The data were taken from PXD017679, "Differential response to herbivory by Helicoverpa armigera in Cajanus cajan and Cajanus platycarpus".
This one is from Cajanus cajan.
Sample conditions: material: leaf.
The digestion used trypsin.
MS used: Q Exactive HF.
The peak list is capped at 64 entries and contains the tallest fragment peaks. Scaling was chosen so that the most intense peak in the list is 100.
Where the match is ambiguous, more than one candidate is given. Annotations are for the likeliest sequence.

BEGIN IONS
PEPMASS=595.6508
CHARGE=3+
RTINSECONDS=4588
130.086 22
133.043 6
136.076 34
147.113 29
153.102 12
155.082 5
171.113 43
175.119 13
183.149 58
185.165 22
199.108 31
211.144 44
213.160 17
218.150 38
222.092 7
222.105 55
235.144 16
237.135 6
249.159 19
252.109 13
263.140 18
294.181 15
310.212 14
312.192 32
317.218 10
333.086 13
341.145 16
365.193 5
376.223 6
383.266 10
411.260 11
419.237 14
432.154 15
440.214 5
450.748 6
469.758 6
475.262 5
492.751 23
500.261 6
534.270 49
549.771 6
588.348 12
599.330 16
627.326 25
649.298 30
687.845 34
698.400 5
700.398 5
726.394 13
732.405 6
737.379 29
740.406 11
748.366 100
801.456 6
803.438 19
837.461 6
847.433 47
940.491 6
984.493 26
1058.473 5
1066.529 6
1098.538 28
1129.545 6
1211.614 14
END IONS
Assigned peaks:
  147.113 y(1) +K
  218.150 y(2) +A
  317.218 y(3) +V
  534.270 y(5) +GC(cam)
  649.298 y(6) +D
  748.366 y(7) +V
  847.433 y(8) +V
  984.493 y(9) +H
  492.751 y(9)^2+
  1098.538 y(10) +N
  549.771 y(10)^2+
  1211.614 y(11) +L
  687.845 y(12)^2+ +Y
  737.379 y(13)^2+ +V
  199.108 b(2) +TP
  312.192 b(3) +L
  411.260 b(4) +V
  801.456 b(7) +YLN
  469.758 b(8)^2+ +H
  130.086 y(1)-17
  294.181 b(3)-18
  171.113 a(2)
  383.266 a(4)
  183.149 internal PL-28
  185.165 internal LV-28
  211.144 internal PL
  213.160 internal LV
  235.144 internal VY-28
  237.135 internal HV
  252.109 internal NH
  263.140 internal VY
  310.212 internal PLV
  333.086 internal DGC(cam)
  365.193 internal LNH
  376.223 internal LVY
  432.154 internal VDGC(cam)
  700.398 internal PLVYLN
  133.043 imm. C(cam)
  136.076 imm. Y
Peptide: TPLVYLNHVVDGC(cam)VAK
Assignment confidence: firm, 99%
Molecular formula: C80H129N21O23S | Theoretical neutral mass: 1783.9291 Da | Matched intensity: 76% | Bonds covered: 13 of 15 | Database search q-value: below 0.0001 | Protein match: Cysteine synthase (KK1_045877, A0A151QSJ5) | Organism: Cajanus cajan | Observed mass: 1783.931 Da | Order taken from the database: T1-P2, G12-C13